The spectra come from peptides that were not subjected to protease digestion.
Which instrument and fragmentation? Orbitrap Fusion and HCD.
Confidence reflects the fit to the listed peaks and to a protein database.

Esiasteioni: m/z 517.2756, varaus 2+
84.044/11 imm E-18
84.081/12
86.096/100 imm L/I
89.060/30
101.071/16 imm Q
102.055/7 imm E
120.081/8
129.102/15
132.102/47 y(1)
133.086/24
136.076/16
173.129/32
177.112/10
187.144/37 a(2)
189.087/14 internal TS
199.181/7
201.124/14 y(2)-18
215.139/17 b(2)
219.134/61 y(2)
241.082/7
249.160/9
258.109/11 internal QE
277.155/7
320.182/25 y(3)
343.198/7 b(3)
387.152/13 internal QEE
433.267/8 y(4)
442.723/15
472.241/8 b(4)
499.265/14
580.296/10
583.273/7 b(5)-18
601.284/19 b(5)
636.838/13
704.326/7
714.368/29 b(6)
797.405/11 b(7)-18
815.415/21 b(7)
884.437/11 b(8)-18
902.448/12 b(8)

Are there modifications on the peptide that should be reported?
No, nothing to report.

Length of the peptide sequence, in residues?
The peptide is 9 residues long.

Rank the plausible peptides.
TLQEEITSL
Match confidence: 99%

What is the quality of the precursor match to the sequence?
Against the calculated m/z of 517.2742, the error is +2.6 ppm.

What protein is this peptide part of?
GRIP and coiled-coil domain-containing protein 2 (GCC2, Q8IWJ2), residues 1199 to 1207.